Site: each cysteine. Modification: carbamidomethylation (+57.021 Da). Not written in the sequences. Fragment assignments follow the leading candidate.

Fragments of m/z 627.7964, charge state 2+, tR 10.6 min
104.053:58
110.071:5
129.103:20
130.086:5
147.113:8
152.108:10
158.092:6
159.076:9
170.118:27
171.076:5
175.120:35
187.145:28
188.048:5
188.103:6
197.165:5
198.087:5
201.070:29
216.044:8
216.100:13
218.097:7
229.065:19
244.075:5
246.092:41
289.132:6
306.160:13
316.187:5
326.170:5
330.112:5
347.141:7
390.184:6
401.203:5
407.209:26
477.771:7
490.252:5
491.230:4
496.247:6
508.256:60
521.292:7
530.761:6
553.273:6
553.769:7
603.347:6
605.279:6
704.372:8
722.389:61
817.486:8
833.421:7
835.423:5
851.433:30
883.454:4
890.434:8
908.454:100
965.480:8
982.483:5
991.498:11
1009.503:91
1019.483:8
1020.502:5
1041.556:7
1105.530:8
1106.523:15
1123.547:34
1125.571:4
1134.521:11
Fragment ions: imm M (104.053), y1-17 (158.092), int. TG (159.076), y1 (175.120), int. NT-28 (188.103), int. NT-18 (198.087), int. NT (216.100), a2 (218.097), b2-17 (229.065), b2 (246.092), y2-17 (289.132), y2 (306.160), int. K[hydroxyisobutyryl]T (316.187), b3-17 (330.112), b3 (347.141), y3-17 (390.184), int. GEK[hydroxyisobutyryl] (401.203), y3 (407.209), y4-17 (491.230), y8-18^2+ (496.247), y4 (508.256), y9-18^2+ (553.273), y5-18 (704.372), y5 (722.389), y6-18 (833.421), y6 (851.433), y7 (908.454), y8-18 (991.498), y8 (1009.503), y9-18 (1105.530), y9-17 (1106.523), y9 (1123.547)
Best match: MNTGEK[hydroxyisobutyryl]TTMR
Assignment confidence: strong
Modifications: hydroxyisobutyrylation on K6
Chemical formula: C49H87N15O19S2
Theoretical neutral mass: 1253.5744 Da
Error: +3.1 ppm
Intensity explained: 72%
Bond coverage: 9 of 9
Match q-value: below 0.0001
Protein: Syntaxin-binding protein 1 (Stxbp1, O08599)
Location: 316-325
Measured neutral mass: 1253.578 Da

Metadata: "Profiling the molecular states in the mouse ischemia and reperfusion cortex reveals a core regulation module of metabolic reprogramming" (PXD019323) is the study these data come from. This one is from Mus musculus. Brain tissue lysed in 8 M urea, reduced, alkylated, trypsin digested; lactylpeptides enriched with pan anti-lactyllysine antibody beads; nanoLC (EASY-nLC 1000, 15 cm C18) on Q Exactive Plus, DDA top 12. enzyme=trypsin. Measured on Q Exactive Plus (HCD).